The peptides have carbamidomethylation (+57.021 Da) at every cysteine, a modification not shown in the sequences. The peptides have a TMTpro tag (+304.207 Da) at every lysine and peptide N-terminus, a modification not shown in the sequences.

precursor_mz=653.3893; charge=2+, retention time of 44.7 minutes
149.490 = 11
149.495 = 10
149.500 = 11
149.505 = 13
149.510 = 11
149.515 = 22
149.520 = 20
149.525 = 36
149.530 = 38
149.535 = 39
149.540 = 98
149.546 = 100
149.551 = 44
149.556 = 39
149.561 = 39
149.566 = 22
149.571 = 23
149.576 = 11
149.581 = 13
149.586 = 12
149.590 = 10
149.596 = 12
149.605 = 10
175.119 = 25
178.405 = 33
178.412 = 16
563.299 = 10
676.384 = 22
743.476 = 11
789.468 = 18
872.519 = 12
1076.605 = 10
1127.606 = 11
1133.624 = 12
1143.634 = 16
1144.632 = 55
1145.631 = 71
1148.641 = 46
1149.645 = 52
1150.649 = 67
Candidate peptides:
#1 EELLQTLR (prob. 90%)
PTMs: only the fixed ones | Calculated mass: 1304.7625 Da | Intensity explained: 9% | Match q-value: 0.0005 | Taxon: Homo sapiens | Neutral mass: 1304.764 Da | Order not fixed by the main ion series: Q5-L7
Marked peaks: 175.119 = y1 | 676.384 = b3 | 789.468 = b4 | 872.519 = y7 | 743.476 = y6 | 563.299 = b2

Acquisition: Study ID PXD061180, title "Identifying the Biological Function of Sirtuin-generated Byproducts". Source organism: Homo sapiens. Experimental condition: strain: HCT116; material: cell lysate; extract: soluble fraction after 48-58 °C heat gradient; multiplexed treatments: water control, O-acetyl-ADP-ribose, ADP-ribose, nicotinamide, NAD, AMP (1 mM each). Proteins were proteolysed with trypsin. The measurements used Orbitrap Fusion Lumos as the mass spectrometer and HCD for fragmentation.